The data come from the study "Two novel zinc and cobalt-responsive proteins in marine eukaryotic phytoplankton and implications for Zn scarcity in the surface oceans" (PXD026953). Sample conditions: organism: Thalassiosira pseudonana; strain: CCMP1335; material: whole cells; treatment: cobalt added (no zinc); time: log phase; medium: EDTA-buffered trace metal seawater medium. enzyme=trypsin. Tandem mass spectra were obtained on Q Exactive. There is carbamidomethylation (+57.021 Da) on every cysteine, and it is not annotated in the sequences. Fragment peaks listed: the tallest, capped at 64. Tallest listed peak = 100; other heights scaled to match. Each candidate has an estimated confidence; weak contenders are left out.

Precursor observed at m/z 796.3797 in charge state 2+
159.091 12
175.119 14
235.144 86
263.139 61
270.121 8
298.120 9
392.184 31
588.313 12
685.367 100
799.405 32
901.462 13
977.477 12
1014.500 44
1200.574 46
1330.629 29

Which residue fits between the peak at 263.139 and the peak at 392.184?
The gap comes to 129.045. The residue that fits is glutamate (E), residue mass 129.043.

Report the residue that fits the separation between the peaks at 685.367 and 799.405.
The difference is 114.038, which corresponds to asparagine (N), residue mass 114.043.

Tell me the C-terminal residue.
The residue is arginine (R).

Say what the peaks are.
175.119 [y1] | 588.313 [y5] | 685.367 [y6] | 799.405 [y7] | 1014.500 [y9] | 1200.574 [y10] | 263.139 [b2] | 392.184 [b3] | 235.144 [a2] | 159.091 [Imm-W]

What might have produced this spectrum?
YVEWNTNPGEQVR 99%

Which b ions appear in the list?
b2 and b3.

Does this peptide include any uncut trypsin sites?
Count: 0.

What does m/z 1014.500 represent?
The ion observed at m/z 1014.500 is y9. It represents the last 9 residues (NTNPGEQVR), charge 1+.